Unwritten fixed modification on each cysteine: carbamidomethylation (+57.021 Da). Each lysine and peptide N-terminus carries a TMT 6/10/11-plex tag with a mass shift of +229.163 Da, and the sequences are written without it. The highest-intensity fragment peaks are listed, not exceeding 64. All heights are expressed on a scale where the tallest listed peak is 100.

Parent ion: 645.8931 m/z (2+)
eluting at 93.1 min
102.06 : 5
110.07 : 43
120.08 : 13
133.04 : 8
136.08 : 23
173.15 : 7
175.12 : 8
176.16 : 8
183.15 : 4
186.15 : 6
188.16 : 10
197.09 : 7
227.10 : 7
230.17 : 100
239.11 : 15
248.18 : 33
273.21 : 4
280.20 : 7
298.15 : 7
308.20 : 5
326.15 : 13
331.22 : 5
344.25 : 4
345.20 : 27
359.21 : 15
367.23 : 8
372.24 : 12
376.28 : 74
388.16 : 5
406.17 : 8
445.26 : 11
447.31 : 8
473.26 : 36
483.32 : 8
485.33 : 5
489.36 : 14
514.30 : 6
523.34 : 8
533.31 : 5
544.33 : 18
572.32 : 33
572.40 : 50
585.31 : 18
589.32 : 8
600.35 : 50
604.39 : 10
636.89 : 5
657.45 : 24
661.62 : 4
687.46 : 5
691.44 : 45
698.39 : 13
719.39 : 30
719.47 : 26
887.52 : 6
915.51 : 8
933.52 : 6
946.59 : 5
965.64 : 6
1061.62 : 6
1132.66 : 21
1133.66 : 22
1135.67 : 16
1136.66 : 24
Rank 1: DQVFPVK
Probability: 95%
Alternative assignments: none in contention
Calculated mass: 1289.7749 Da; Error: -2.5 ppm; Intensity explained: 42%; Source protein: Anthrax toxin receptor 2 (Antxr2, Q6DFX2); Residues: 194-200
Assigned peaks: imm F = 120.08 | cleaved tag = 230.17 | b1 = 345.20 | y1 = 376.28 | a2 = 445.26 | b2 = 473.26 | a3 = 544.33 | b3 = 572.32 | y3 = 572.40 | prec-H2O++ = 636.89 | b4 = 719.39 | y4 = 719.47 | a6 = 887.52 | b6 = 915.51 | y6 = 946.59

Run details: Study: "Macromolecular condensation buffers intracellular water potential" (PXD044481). The biological material was derived from Mus musculus. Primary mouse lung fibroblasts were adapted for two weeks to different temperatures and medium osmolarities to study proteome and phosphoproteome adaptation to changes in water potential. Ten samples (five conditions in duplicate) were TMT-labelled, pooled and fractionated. Sample details: material: primary lung fibroblasts; tmt channels: control, hypoosmotic, hyperosmotic, low temperature, high temperature (duplicates) mixed in one run. Protein cleavage by trypsin. MS2 spectra: HCD, acquired on Q Exactive.